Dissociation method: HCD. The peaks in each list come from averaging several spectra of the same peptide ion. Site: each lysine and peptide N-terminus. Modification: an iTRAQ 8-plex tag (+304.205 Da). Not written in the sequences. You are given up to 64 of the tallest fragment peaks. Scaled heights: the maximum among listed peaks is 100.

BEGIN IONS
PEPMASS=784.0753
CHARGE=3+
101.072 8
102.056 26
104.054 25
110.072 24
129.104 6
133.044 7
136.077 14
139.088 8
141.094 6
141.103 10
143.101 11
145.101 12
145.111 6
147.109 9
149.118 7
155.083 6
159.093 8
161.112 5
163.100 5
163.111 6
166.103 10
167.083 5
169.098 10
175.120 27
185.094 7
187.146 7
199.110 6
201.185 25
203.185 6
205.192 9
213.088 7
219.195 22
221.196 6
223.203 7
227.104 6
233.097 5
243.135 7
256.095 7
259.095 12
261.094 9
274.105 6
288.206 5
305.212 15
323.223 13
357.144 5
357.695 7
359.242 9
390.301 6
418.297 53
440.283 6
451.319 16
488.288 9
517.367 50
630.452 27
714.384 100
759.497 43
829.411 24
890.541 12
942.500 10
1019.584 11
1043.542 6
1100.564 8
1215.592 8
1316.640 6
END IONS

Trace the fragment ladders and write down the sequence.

At charge 3+, a precursor m/z of 784.0753 gives a neutral mass of 2349.204 Da.

The y series goes from the C-terminus, and its starting value is water plus a proton (19.018):
y1 175.120: +156.102 = R
y2 288.206: +113.086 = L/I
y3 359.242: +71.036 = A
y4 488.288: +129.046 = E
y6 714.384: +226.096 = a gap consistent with E + P
y7 829.411: +115.027 = D
y8 942.500: +113.089 = L/I
y9 1043.542: +101.042 = T
y10 1100.564: +57.022 = G
Interval from the last y ion to the full peptide (MH+): 1249.65 = an unresolved gap

The b ladder begins at 1.007 (a proton) and is read from the N-terminus:
b1 418.297: +417.290 = L/I with the terminal +304.21
b2 517.367: +99.070 = V
b3 630.452: +113.085 = L/I
b4 759.497: +129.045 = E

Given the precursor mass, the b ion at 759.497 and the y ion at 1100.564 break bonds that are 491.16 apart: an unresolved gap

Combined: LVLE<gap 491.16>GTLD<gap 226.096>EALR. These steps give only the mass of each gap. L = Leu or Ile.

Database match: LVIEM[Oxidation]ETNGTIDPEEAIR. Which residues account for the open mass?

491.16 = M[Oxidation]ETN (calculated 491.169)
226.096 = PE (calculated 226.095)
Calculated mass 2349.204 Da; observed 2349.204 Da.

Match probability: 99%
Annotated peaks: 102.056 is imm E; 104.054 is imm M; 175.120 is y1; 185.094 is DP-CO internal; 199.110 is PE-CO internal; 213.088 is DP internal; 227.104 is PE internal; 243.135 is IE internal; 259.095 is EE internal; 288.206 is y2; 305.212 is tag ion; 357.695 is y6^2; 359.242 is y3; 390.301 is a1; 418.297 is b1; 488.288 is y4; 517.367 is b2; 630.452 is b3; 714.384 is y6; 759.497 is b4; 829.411 is y7; 942.500 is y8; 1043.542 is y9; 1100.564 is y10